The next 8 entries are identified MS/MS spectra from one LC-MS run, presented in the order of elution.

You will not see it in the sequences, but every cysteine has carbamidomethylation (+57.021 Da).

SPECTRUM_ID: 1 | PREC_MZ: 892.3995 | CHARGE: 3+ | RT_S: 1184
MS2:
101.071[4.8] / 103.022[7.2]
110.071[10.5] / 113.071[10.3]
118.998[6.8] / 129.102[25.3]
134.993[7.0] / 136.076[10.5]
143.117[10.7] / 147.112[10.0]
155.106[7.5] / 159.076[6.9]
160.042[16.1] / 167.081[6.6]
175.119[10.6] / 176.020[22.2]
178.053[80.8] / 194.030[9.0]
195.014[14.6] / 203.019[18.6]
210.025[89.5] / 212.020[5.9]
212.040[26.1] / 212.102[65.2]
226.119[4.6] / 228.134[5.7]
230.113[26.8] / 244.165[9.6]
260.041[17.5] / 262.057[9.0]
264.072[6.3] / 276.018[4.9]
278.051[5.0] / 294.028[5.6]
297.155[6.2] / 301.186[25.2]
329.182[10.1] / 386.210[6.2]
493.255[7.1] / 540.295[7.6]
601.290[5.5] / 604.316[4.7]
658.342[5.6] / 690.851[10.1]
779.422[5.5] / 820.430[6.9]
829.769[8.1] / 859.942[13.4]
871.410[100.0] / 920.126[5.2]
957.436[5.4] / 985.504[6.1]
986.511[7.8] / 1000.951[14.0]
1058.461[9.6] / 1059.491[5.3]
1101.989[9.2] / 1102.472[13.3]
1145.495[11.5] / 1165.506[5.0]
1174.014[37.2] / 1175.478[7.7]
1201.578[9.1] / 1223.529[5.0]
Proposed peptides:
#1 ASAVGSSDSGDPGCLEAEPGELERER, strong
Calculated mass: 2674.1777 Da; Intensity explained: 38%
Peak identities: 871.41 y15++ | 212.10 b3-H2O | 1174.01 y22++ | 230.11 b3 | 301.19 a4 | 1000.95 y18++ | 1145.50 y21++ | 175.12 y1 | 329.18 b4 | 1058.46 y19++ | 1101.99 y20++ | 493.26 y8++ | 159.08 b2 | 985.50 y8 | 228.13 internal-AVG | 957.44 y17++ | 1165.51 y22-NH3++ | 1223.53 y23++

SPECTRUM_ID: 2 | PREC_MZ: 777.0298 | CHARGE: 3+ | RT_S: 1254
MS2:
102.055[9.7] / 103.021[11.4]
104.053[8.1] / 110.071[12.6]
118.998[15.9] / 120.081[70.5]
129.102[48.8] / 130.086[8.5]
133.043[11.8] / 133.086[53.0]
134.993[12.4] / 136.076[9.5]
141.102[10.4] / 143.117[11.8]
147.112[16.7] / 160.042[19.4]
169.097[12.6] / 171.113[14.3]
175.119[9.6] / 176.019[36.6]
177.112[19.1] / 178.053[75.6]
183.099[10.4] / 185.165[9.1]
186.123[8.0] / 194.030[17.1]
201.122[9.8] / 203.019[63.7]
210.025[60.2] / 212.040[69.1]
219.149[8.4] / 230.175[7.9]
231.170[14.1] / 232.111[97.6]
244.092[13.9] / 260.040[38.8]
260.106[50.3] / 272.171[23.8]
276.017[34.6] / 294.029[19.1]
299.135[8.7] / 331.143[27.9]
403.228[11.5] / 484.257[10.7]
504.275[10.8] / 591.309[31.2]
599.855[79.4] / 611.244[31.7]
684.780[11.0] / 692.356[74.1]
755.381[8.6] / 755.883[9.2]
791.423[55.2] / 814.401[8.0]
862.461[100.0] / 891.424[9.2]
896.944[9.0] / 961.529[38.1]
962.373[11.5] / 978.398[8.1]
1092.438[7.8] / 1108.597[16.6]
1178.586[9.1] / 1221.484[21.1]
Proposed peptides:
#1 CVASGKMDENEFVAVTSTNAAK, very strong
Calculated mass: 2328.0726 Da; Intensity explained: 50%
Peak identities: 862.46 y9 | 232.11 a2 | 692.36 y7 | 120.08 F immonium | 791.42 y8 | 260.11 b2 | 129.10 y1-H2O | 961.53 y10 | 611.24 b11++ | 591.31 y6 | 331.14 b3 | 1221.48 b11 | 147.11 y1 | 1108.60 y11 | 171.11 internal-VA | 244.09 internal-EN | 133.04 a1 | 143.12 internal-VA-CO | 403.23 y4 | 684.78 b12++ | 504.28 y5 | 201.12 y2-NH3 | 102.06 E immonium | 130.09 y1-NH3 | 978.40 b9 | 104.05 M immonium | 186.12 internal-GK | 1092.44 b10

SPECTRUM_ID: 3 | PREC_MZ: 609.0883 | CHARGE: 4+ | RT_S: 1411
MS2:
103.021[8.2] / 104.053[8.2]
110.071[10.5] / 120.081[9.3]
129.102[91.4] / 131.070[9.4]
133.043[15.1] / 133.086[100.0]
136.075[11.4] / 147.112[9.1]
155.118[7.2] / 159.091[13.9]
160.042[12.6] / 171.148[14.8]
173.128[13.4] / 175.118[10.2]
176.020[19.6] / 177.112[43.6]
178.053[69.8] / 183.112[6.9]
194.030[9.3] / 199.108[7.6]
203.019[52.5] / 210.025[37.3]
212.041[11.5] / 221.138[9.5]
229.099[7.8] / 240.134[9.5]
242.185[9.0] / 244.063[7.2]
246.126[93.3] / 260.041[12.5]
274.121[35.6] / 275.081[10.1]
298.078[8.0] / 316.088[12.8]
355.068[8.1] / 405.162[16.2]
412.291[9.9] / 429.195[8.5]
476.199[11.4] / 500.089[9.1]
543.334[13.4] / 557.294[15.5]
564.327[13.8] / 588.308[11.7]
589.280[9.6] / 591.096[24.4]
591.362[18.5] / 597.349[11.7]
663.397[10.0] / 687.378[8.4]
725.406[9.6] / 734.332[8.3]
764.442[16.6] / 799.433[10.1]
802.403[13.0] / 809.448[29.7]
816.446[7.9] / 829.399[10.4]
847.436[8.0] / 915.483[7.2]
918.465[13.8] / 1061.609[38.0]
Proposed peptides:
#1 CLMALKVPTTEKPTVTVNFRK, very strong
Calculated mass: 2432.3284 Da; Intensity explained: 38%
Peak identities: 246.13 a2 | 129.10 y1-H2O | 1061.61 y9 | 274.12 b2 | 809.45 y14++ | 764.44 y6 | 405.16 b3 | 557.29 internal-PTTEK | 133.04 a1 | 564.33 y4 | 476.20 b4 | 663.40 y5 | 412.29 internal-ALKV | 589.28 b5 | 120.08 F immonium | 147.11 y1 | 429.20 internal-PTTE | 104.05 M immonium | 816.45 b7

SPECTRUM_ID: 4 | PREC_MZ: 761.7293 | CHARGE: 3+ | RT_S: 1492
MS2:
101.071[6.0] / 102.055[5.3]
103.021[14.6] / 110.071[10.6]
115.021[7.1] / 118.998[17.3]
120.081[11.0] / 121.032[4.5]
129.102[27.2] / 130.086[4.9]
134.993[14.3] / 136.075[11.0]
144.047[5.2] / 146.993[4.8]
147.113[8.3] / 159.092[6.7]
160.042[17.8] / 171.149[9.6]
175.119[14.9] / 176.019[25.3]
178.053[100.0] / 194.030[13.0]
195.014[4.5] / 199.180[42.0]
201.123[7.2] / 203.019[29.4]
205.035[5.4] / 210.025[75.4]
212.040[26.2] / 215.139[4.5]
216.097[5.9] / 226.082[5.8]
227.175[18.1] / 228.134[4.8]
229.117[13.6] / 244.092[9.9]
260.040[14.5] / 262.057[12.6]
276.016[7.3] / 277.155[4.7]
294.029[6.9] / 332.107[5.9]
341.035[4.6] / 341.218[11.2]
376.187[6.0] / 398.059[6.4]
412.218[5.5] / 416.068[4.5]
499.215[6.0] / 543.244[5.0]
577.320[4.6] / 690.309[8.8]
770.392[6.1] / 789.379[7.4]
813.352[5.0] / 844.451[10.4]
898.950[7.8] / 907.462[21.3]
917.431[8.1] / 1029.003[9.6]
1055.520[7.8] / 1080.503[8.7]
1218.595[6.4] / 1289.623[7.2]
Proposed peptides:
#1 IINEPTAAAIAYGLDKGSHGER, strong
Calculated mass: 2282.1655 Da; Intensity explained: 23%
Peak identities: 199.18 a2 | 907.46 y18++ | 227.18 b2 | 175.12 y1 | 341.22 b3 | 136.08 Y immonium | 110.07 H immonium | 1029.00 y20++ | 898.95 y18-NH3++ | 1055.52 y10 | 1289.62 y12 | 1218.60 y11 | 770.39 y7 | 412.22 internal-PTAAA | 102.06 E immonium

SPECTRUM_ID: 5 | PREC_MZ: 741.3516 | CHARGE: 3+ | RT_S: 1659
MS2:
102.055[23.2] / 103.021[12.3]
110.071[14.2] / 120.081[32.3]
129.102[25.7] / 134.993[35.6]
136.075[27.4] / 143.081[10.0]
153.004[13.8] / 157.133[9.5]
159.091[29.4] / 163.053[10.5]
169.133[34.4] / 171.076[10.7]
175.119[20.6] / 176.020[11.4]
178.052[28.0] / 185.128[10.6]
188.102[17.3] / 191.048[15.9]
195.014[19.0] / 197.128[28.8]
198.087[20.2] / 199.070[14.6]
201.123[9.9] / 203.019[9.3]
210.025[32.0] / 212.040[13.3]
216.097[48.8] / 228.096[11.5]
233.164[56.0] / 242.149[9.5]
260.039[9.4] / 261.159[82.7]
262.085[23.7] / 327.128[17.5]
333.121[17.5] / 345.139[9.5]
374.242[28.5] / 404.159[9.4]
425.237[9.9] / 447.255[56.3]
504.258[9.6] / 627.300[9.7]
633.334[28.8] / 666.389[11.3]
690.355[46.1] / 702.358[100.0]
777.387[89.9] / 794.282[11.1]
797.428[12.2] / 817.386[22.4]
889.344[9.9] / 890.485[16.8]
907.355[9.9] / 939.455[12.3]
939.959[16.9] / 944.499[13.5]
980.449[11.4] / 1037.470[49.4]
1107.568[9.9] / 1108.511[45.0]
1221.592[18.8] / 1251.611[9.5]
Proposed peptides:
#1 NTEPVLDSDGSYFMYSKLR, strong
Calculated mass: 2221.0361 Da; Intensity explained: 21%
Peak identities: 216.10 b2 | 120.08 F immonium | 136.08 Y immonium | 102.06 E immonium | 175.12 y1 | 198.09 b2-H2O | 327.13 b3-H2O | 188.10 a2 | 939.96 y16++ isotope | 199.07 b2-NH3 | 944.50 y7 | 939.46 y16++ | 797.43 y6 | 666.39 y5 | 1107.57 y8 | 345.14 b3 | 1251.61 y10

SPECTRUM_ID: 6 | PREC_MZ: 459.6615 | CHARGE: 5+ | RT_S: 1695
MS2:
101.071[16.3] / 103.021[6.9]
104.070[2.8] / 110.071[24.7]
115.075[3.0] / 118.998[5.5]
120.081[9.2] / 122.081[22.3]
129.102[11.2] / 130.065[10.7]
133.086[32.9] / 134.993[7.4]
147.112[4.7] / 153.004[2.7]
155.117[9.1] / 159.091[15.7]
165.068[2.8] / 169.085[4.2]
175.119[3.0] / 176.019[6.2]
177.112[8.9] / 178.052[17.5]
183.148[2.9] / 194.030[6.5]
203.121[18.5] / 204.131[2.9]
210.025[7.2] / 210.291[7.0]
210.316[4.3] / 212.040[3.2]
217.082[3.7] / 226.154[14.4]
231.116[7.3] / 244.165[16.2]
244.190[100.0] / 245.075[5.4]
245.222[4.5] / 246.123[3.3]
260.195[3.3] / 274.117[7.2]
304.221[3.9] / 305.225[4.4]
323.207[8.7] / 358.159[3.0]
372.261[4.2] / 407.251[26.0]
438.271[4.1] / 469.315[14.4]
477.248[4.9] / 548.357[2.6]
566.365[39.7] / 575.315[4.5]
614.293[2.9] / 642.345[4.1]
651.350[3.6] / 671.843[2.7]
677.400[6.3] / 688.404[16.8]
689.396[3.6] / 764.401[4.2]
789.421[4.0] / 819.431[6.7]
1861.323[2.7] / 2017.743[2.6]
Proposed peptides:
#1 RLHIDEILSHSWLQPPKPK, strong
Calculated mass: 2293.2695 Da; Intensity explained: 35%
Peak identities: 566.37 y5 | 407.25 b3 | 110.07 H immonium | 101.07 Q immonium | 244.17 y2 | 159.09 W immonium | 469.32 y4 | 226.15 y2-H2O | 129.10 y1-H2O | 323.21 internal-PPK | 677.40 y6-NH3 | 147.11 y1 | 764.40 b6 | 372.26 y3 | 642.35 b11-H2O++ | 651.35 b11++ | 358.16 internal-IDE | 204.13 b3++

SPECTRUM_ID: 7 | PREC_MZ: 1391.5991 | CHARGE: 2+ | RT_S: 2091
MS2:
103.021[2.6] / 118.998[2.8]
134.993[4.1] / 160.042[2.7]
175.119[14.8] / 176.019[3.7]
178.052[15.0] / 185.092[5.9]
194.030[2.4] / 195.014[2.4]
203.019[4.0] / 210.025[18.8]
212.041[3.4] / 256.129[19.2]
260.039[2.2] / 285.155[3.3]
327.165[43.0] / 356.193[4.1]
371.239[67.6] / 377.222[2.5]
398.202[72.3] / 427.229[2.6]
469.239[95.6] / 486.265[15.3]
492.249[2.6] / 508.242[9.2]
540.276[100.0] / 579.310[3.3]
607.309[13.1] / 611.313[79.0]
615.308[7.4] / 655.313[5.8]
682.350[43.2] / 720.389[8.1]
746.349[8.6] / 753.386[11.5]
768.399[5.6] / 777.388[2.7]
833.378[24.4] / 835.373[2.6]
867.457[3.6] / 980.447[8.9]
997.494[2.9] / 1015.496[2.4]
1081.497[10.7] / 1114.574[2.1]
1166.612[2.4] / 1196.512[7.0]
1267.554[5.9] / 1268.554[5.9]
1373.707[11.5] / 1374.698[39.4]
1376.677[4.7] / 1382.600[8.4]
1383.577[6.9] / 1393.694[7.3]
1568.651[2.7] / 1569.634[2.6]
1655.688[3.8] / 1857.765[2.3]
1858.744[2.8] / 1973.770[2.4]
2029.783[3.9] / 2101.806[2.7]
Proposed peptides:
#1 (ac)-AAAAAAAAAAGDSDSWDADTFSMEDPVR, very strong
Calculated mass: 2781.1824 Da; Intensity explained: 74%
Peak identities: 540.28 b7 | 469.24 b6 | 611.31 b8 | 398.20 b5 | 371.24 y3 | 682.35 b9 | 327.17 b4 | 833.38 y7 | 256.13 b3 | 486.27 y4 | 175.12 y1 | 753.39 b10 | 1081.50 y9 | 980.45 y8 | 746.35 y6 | 615.31 y5 | 1196.51 y10 | 1268.55 y11 isotope | 185.09 b2 | 1267.55 y11 | 1655.69 y14 | 285.16 internal-AAAA | 1568.65 y13 | 1857.77 y16

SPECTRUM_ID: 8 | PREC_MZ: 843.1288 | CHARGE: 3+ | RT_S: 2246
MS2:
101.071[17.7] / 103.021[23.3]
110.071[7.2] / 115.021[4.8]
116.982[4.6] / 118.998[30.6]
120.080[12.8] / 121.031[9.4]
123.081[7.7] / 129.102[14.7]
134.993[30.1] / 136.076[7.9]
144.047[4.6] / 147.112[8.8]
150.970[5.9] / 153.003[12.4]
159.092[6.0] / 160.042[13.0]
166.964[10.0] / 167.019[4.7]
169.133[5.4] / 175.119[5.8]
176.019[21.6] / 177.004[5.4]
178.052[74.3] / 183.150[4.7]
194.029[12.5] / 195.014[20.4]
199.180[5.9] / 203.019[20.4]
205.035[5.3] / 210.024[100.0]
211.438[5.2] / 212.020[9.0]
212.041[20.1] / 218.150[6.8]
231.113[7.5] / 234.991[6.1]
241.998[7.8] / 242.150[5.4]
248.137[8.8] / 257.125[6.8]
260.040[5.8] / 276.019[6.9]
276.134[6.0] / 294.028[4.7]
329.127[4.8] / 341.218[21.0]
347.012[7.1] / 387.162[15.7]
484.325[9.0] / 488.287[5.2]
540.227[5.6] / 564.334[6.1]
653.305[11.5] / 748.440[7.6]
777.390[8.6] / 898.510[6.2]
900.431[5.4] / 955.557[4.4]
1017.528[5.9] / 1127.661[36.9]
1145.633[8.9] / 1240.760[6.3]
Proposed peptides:
#1 QFQSQLADLQQLPDILKITEAK, strong
Calculated mass: 2526.3694 Da; Intensity explained: 19%
Peak identities: 1127.66 y10 | 101.07 a1 | 387.16 b3-NH3 | 129.10 y1-H2O | 120.08 F immonium | 248.14 a2 | 147.11 y1 | 218.15 y2 | 1240.76 y11 | 898.51 y16++ | 564.33 y10++ | 276.13 b2 | 900.43 b8-H2O

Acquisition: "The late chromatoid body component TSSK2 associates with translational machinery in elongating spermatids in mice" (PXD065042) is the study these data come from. Derived from Mus musculus. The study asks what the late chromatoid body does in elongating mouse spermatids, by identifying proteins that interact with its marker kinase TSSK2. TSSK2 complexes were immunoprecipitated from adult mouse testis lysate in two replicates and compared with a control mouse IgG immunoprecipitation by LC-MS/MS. Recorded for this sample: strain: C57BL/6; material: testis lysate; treatment: anti-TSSK2 immunoprecipitation; extract: co-immunoprecipitation on Protein G beads. The proteins had been digested by trypsin. Run on Q Exactive HF, fragmented with HCD.